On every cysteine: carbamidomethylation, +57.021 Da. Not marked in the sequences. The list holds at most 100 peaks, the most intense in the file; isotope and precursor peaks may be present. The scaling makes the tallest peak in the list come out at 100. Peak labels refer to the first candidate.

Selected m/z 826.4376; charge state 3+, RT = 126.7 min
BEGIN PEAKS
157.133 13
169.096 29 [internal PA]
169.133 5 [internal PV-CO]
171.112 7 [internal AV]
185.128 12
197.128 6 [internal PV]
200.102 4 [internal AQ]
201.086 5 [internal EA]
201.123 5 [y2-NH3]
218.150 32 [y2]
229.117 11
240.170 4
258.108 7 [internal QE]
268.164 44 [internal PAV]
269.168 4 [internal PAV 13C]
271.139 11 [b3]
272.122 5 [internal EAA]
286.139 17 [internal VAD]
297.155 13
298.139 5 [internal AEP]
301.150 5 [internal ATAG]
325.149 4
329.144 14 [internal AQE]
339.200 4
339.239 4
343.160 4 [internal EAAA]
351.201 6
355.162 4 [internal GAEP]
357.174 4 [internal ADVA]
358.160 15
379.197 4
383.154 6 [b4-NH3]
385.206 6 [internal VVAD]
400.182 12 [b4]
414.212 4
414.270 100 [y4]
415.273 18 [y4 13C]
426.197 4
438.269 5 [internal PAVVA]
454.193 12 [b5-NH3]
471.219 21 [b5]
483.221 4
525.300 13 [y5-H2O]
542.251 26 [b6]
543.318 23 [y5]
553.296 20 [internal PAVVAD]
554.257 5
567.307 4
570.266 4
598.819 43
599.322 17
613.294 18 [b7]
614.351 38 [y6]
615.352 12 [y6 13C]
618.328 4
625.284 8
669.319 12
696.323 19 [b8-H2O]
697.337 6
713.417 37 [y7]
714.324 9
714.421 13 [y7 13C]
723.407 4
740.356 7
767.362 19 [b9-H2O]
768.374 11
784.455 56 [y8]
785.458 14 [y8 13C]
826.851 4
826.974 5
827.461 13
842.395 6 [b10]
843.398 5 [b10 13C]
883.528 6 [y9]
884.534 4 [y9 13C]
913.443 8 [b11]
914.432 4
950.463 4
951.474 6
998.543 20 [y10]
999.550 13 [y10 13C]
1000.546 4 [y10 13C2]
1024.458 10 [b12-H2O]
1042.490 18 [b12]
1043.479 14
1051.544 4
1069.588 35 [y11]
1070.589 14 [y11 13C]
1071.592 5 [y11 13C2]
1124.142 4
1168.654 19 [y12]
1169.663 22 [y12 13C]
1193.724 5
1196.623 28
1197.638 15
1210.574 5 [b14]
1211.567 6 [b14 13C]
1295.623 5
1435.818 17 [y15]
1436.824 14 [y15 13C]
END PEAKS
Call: AAQEAAATAGAEPAVVADVAVAEPVAK - confident, 99%
Molecular formula: C107H177N29O38; Share of listed intensity explained: 73%; Bonds covered: 19 of 26; Protein match: Translation initiation factor IF-2 (infB, Q9HV55); Order taken from the database: A1-Q3, T8-G10, P13-A14, P24-V25, A26-K27

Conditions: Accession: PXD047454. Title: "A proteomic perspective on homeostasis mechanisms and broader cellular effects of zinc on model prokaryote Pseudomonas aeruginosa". The sample material stems from Pseudomonas aeruginosa PAO1. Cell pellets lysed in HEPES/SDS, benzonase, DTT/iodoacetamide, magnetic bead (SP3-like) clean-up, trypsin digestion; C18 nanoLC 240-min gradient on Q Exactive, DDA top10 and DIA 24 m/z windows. Sample details: material: cells; medium: M9 minimal medium; time: 16 h (mid-log phase). Proteins were proteolysed with trypsin. Instrument for these spectra: Q Exactive.